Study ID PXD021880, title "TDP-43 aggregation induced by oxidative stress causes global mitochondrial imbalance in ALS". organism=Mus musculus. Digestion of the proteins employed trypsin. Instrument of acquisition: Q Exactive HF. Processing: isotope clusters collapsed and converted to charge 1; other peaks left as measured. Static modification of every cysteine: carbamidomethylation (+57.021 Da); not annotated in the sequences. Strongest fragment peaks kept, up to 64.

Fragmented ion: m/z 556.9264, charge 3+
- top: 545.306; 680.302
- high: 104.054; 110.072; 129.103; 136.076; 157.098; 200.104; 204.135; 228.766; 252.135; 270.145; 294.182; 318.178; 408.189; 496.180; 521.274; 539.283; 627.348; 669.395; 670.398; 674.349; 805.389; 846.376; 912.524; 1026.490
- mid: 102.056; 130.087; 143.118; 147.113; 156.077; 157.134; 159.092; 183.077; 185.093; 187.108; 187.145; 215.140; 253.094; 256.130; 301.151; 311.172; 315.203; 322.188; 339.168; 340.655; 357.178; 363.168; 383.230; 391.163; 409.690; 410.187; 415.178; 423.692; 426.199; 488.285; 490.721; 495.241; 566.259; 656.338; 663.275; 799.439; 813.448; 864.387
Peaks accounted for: 147.113 -> y1 +K, 204.135 -> y2 +G, 318.178 -> y3 +N, 488.285 -> y5 +GI, 545.306 -> y6 +G, 674.349 -> y7 +E, 805.389 -> y8 +M, 495.241 -> y10 2+ +PS, 322.188 -> b3 +AIH, 566.259 -> b5 +DE, 680.302 -> b6 +N, 340.655 -> b6 2+, 864.387 -> b8 +PS, 129.103 -> y1-H2O, 130.087 -> y1-NH3, 187.108 -> y2-NH3, 301.151 -> y3-NH3, 656.338 -> y7-H2O, 663.275 -> b6-NH3, 846.376 -> b8-H2O, 423.692 -> b8-H2O 2+, 157.134 -> a2, 157.098 -> int(PS-CO), 185.093 -> int(PS), 253.094 -> int(HD), 357.178 -> int(EGGI), 496.180 -> int(HDEN), 102.056 -> imm. E, 104.054 -> imm. M, 110.072 -> imm. H
Assignment: AIHDENPSMEGGINGK
Certainty: near certain, 99%
Modifications: none | Elemental formula: C68H109N21O26S | Mass error: +0.0 ppm | Explained intensity: 54% | From protein: DNA (cytosine-5)-methyltransferase 1 (Dnmt1, P13864) | Organism: Mus musculus | Neutral mass: 1667.757 Da | Residues whose order the peaks leave open: A1-H3, D4-E5, P7-S8, G12-I13